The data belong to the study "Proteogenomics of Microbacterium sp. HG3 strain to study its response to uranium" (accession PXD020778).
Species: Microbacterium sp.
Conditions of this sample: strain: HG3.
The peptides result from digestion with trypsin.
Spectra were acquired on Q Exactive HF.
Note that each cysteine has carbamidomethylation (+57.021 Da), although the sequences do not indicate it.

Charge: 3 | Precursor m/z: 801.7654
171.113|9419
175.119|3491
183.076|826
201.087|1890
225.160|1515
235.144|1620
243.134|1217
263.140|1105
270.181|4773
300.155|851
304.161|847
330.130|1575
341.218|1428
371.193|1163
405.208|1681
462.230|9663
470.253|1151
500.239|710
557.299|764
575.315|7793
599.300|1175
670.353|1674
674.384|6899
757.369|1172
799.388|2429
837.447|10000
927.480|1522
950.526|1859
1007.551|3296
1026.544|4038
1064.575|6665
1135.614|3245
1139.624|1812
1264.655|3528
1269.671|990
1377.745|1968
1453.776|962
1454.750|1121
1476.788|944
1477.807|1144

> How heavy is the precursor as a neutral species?
2402.274 Da, calculated as (m/z − 1.00728) × 3.

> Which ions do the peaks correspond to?
- 171.11: b2
- 175.12: y1
- 183.08: internal AE-H2O
- 201.09: internal AE
- 235.14: internal YV-CO
- 243.13: internal IE
- 263.14: internal YV
- 270.18: b3
- 300.16: internal VAE
- 304.16: y2
- 330.13: internal AEE
- 341.22: b4
- 371.19: internal IEAG
- 405.21: y3
- 462.23: y4
- 470.25: b5
- 557.30: y5-H2O
- 575.32: y5
- 599.30: b6
- 670.35: b7
- 674.38: y6
- 799.39: b8
- 837.45: y7
- 927.48: b9
- 950.53: y8
- 1007.55: y9
- 1026.54: b10
- 1064.58: y10
- 1135.61: y11
- 1139.62: b11
- 1264.66: y12
- 1377.75: y13
- 1453.78: b15
- 1476.79: y14

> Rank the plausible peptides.
AVVAEEAEKVIEAGGLYVLGTER, 99%

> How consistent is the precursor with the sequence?
Theoretical m/z = 801.7637, thus error = +2.1 ppm.